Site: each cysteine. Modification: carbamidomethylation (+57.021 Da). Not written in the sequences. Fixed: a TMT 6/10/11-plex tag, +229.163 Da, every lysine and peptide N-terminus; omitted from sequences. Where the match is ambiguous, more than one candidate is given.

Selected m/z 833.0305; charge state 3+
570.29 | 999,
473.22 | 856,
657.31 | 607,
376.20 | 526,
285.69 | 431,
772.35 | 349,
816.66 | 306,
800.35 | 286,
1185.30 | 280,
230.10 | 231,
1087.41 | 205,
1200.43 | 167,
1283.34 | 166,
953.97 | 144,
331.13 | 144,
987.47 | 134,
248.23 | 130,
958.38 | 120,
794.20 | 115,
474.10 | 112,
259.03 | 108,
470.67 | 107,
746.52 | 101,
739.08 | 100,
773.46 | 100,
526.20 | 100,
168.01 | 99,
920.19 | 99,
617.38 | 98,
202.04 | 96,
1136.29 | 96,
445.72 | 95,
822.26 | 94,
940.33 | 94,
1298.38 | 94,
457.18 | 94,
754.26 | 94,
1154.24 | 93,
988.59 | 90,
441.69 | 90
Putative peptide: SAS(+79.97)S(+79.97)DTSEELNSQDSPPK
Confidence: 40%
Not ruled out: S(+79.97)ASS(+79.97)DTSEELNSQDSPPK, probability 30%; S(+79.97)AS(+79.97)SDTSEELNSQDSPPK, probability 5%; SAS(+79.97)SDT(+79.97)SEELNSQDSPPK, probability 5%
Localization is not certain.
Marked peaks, taking the likeliest candidate:
570.29	y(3)
473.22	y(2)
657.31	y(4)
376.20	y(1)
285.69	y(3)^2+
772.35	y(5)
800.35	precursor-98^3+
1185.30	b(9)-98
1283.34	b(9)
987.47	y(7)
474.10	y(2) isotope
773.46	y(5) isotope
920.19	b(6)-18
1136.29	b(8)-18
1298.38	b(10)-98
457.18	b(3)-98
754.26	y(5)-18
1154.24	b(8)
988.59	y(7) isotope

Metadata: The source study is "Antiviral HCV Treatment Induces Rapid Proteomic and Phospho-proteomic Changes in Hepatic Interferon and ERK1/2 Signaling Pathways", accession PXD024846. Sample organism: Homo sapiens. Sample details: material: liver biopsy; clinical group: chronic hepatitis C virus infection; treatment: before and after direct-acting antiviral therapy mixed in TMT plex. Spectra were acquired on Orbitrap Fusion. Fragment m/z values are accurate only to about 0.5.